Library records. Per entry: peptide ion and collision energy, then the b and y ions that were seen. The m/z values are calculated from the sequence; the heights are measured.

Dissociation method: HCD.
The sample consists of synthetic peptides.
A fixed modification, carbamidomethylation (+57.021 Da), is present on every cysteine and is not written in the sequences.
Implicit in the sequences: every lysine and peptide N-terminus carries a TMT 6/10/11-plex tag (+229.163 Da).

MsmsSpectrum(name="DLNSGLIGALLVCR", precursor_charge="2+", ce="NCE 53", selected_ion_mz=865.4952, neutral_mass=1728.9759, data=[
    (175.119, 330, "y1"),
    (335.150, 90, "y2"),
    (345.197, 1000, "b1"),
    (434.218, 30, "y3"),
    (458.281, 160, "b2"),
    (547.302, 20, "y4"),
    (572.324, 160, "b3"),
    (659.356, 80, "b4"),
    (660.386, 20, "y5"),
    (716.378, 370, "b5"),
    (788.445, 10, "y7"),
    (829.462, 190, "b6"),
    (942.546, 30, "b7"),
    (999.567, 40, "b8")
])

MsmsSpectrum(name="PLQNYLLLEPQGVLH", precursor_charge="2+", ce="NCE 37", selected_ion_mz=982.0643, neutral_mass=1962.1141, data=[
    (156.077, 1000, "y1"),
    (269.161, 460, "y2"),
    (327.223, 10, "b1"),
    (368.229, 40, "y3"),
    (425.251, 90, "y4"),
    (440.307, 150, "b2"),
    (568.366, 150, "b3"),
    (650.362, 150, "y6"),
    (682.409, 220, "b4"),
    (779.405, 10, "y7"),
    (845.472, 370, "b5"),
    (958.556, 500, "b6"),
    (1071.640, 420, "b7"),
    (1184.724, 240, "b8"),
    (1313.767, 330, "b9")
])

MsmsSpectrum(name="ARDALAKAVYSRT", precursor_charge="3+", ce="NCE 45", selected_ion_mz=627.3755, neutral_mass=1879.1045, data=[
    (120.066, 133, "y1"),
    (229.158, 80, "b2++"),
    (276.167, 160, "y2"),
    (286.671, 520, "b3++"),
    (301.207, 533, "b1"),
    (322.190, 93, "b4++"),
    (363.199, 213, "y3"),
    (414.250, 160, "b6++"),
    (457.308, 453, "b2"),
    (526.262, 240, "y4"),
    (562.835, 173, "y8++"),
    (572.335, 626, "b3"),
    (592.879, 613, "b7++"),
    (619.377, 160, "y9++"),
    (625.330, 173, "y5"),
    (628.398, 720, "b8++"),
    (643.372, 120, "b4"),
    (654.896, 400, "y10++"),
    (677.932, 360, "b9++"),
    (696.367, 307, "y6"),
    (756.457, 173, "b5"),
    (759.464, 160, "b10++"),
    (802.980, 1000, "b11++"),
    (827.494, 680, "b6"),
    (1053.625, 240, "y7")
])

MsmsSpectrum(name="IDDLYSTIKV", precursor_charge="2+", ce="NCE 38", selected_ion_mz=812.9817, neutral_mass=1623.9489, data=[
    (343.254, 620, "b1"),
    (458.281, 490, "b2"),
    (475.344, 540, "y2"),
    (573.308, 1000, "b3"),
    (588.428, 210, "y3"),
    (686.392, 280, "b4"),
    (689.476, 130, "y4"),
    (754.442, 330, "b9++"),
    (776.508, 300, "y5"),
    (849.456, 250, "b5"),
    (936.488, 200, "b6"),
    (939.571, 160, "y6"),
    (1037.535, 110, "b7"),
    (1052.655, 200, "y7"),
    (1150.619, 110, "b8"),
    (1167.682, 100, "y8"),
    (1282.709, 150, "y9")
])

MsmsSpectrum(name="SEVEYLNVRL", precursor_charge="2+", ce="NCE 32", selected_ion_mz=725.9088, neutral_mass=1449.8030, data=[
    (132.102, 30, "y1"),
    (288.203, 90, "y2"),
    (317.202, 310, "b1"),
    (387.271, 130, "y3"),
    (446.245, 620, "b2"),
    (501.314, 90, "y4"),
    (545.313, 290, "b3"),
    (614.398, 90, "y5"),
    (660.361, 1000, "b9++"),
    (674.356, 960, "b4"),
    (777.462, 470, "y6"),
    (837.419, 660, "b5"),
    (906.504, 250, "y7"),
    (950.503, 360, "b6"),
    (1005.573, 290, "y8"),
    (1064.546, 330, "b7"),
    (1134.615, 170, "y9"),
    (1163.615, 140, "b8")
])

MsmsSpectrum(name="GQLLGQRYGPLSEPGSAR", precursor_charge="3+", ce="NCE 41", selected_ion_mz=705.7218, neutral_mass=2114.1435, data=[
    (175.119, 530, "y1"),
    (246.156, 60, "y2"),
    (287.192, 100, "b1"),
    (415.250, 330, "b2"),
    (487.262, 1000, "y5"),
    (491.803, 210, "b7++"),
    (528.334, 370, "b3"),
    (601.846, 150, "b9++"),
    (616.305, 70, "y6"),
    (641.418, 260, "b4"),
    (645.333, 40, "y12++"),
    (650.372, 90, "b10++"),
    (698.440, 140, "b5"),
    (703.337, 240, "y7"),
    (706.914, 110, "b11++"),
    (737.873, 40, "y14++"),
    (750.430, 100, "b12++"),
    (794.416, 60, "y15++"),
    (814.952, 220, "b13++"),
    (816.421, 100, "y8"),
    (826.498, 110, "b6"),
    (850.958, 60, "y16++"),
    (891.989, 60, "b15++"),
    (913.474, 160, "y9"),
    (970.495, 240, "y10"),
    (971.023, 60, "b17++"),
    (1133.559, 150, "y11")
])

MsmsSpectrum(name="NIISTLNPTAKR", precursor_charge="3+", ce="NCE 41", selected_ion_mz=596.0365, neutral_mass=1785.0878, data=[
    (175.119, 600, "y1"),
    (302.211, 40, "y3++"),
    (344.213, 980, "b1"),
    (352.734, 20, "y4++"),
    (401.261, 450, "y5++"),
    (457.297, 1000, "b2"),
    (514.824, 80, "y7++"),
    (532.377, 30, "y2"),
    (565.348, 60, "y8++"),
    (570.381, 530, "b3"),
    (603.414, 60, "y3"),
    (608.864, 230, "y9++"),
    (657.413, 360, "b4"),
    (665.406, 250, "y10++"),
    (704.462, 60, "y4"),
    (721.948, 100, "y11++"),
    (758.461, 440, "b5"),
    (801.514, 420, "y5"),
    (806.495, 140, "b11++"),
    (871.545, 150, "b6"),
    (915.557, 160, "y6"),
    (985.588, 150, "b7"),
    (1028.641, 80, "y7"),
    (1129.689, 70, "y8"),
    (1216.721, 160, "y9"),
    (1329.805, 40, "y10")
])

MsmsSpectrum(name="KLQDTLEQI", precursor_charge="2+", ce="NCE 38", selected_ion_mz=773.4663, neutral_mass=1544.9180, data=[
    (132.102, 30, "y1"),
    (260.160, 50, "y2"),
    (389.203, 10, "y3"),
    (472.302, 1000, "b4++"),
    (522.826, 660, "b5++"),
    (579.368, 420, "b6++"),
    (587.428, 100, "b1"),
    (643.890, 780, "b7++"),
    (700.512, 50, "b2"),
    (707.919, 270, "b8++"),
    (828.571, 40, "b3"),
    (943.598, 170, "b4"),
    (1044.645, 90, "b5"),
    (1157.729, 80, "b6"),
    (1286.772, 100, "b7")
])

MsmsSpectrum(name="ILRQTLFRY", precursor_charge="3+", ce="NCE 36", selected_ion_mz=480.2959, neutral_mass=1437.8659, data=[
    (182.081, 160, "y1"),
    (306.723, 570, "b3++"),
    (338.182, 110, "y2"),
    (343.254, 1000, "b1"),
    (370.753, 80, "b4++"),
    (421.276, 350, "b5++"),
    (456.338, 570, "b2"),
    (477.819, 620, "b6++"),
    (485.251, 660, "y3"),
    (492.275, 60, "y7++"),
    (548.817, 190, "y8++"),
    (551.353, 660, "b7++"),
    (598.335, 560, "y4"),
    (612.439, 160, "b3"),
    (699.382, 610, "y5"),
    (827.441, 430, "y6"),
    (841.546, 30, "b5"),
    (954.630, 60, "b6")
])

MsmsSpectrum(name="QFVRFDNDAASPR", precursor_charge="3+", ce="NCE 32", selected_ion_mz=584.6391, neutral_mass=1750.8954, data=[
    (120.081, 120, "imm(F)"),
    (175.119, 300, "y1"),
    (272.172, 80, "y2"),
    (358.229, 120, "b1"),
    (359.204, 70, "y3"),
    (380.737, 140, "b4++"),
    (430.241, 150, "y4"),
    (501.278, 790, "y5"),
    (505.297, 160, "b2"),
    (511.785, 890, "b6++"),
    (568.806, 100, "b7++"),
    (604.366, 130, "b3"),
    (616.305, 80, "y6"),
    (626.320, 1000, "b8++"),
    (661.838, 130, "b9++"),
    (697.357, 230, "b10++"),
    (697.844, 310, "y12++"),
    (730.348, 520, "y7"),
    (740.873, 350, "b11++"),
    (789.399, 60, "b12++"),
    (845.375, 90, "y8"),
    (992.443, 80, "y9")
])